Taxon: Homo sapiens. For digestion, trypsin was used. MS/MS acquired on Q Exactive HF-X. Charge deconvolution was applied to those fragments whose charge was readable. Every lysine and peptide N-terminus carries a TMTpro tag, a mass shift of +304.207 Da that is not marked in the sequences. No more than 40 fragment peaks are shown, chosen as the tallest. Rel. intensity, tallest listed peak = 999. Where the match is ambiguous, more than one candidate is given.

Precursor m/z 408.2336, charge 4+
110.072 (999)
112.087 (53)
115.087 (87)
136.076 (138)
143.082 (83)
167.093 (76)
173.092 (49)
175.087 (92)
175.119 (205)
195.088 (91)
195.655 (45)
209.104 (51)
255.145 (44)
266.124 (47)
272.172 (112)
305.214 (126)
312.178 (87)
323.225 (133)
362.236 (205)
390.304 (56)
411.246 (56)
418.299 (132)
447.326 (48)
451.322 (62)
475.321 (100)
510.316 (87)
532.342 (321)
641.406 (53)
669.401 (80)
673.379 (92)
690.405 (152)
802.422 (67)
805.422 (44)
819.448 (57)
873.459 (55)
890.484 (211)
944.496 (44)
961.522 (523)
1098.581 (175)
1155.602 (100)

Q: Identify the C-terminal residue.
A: Residue: arginine (R).

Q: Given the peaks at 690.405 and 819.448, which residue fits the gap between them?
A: Measured gap 129.043 versus residue mass 129.043: a match to glutamate (E).

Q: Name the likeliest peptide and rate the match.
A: GLGHAAEYVRPR
Est. probability: 99%

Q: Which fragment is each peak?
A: imm H 110.072, imm R-NH3 112.087, internal AA-CO 115.087, imm Y 136.076, internal AA 143.082, internal GH-CO 167.093, y1 175.119, internal GH 195.088, internal HA 209.104, y2-NH3 255.145, internal GHA 266.124, y2 272.172, whole tag 305.214, b1 362.236, y3-NH3 411.246, a2 447.326, b2 475.321, y4-NH3 510.316, b3 532.342, a4 641.406, b4 669.401, y5-NH3 673.379, y5 690.405, y6-NH3 802.422, y6 819.448, y7-NH3 873.459, y7 890.484, y8-NH3 944.496, y8 961.522, y9 1098.581, y10 1155.602

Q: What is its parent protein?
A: Ubiquinone biosynthesis monooxygenase COQ6, mitochondrial (COQ6, Q9Y2Z9), residues 349 to 360.

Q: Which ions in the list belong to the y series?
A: y1, y2, y5, y6, y7, y8, y9 and y10.

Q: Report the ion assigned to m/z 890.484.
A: m/z 890.484: y7, the last 7 residues (AEYVRPR), charge 1+.

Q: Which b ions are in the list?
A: b1, b2, b3 and b4.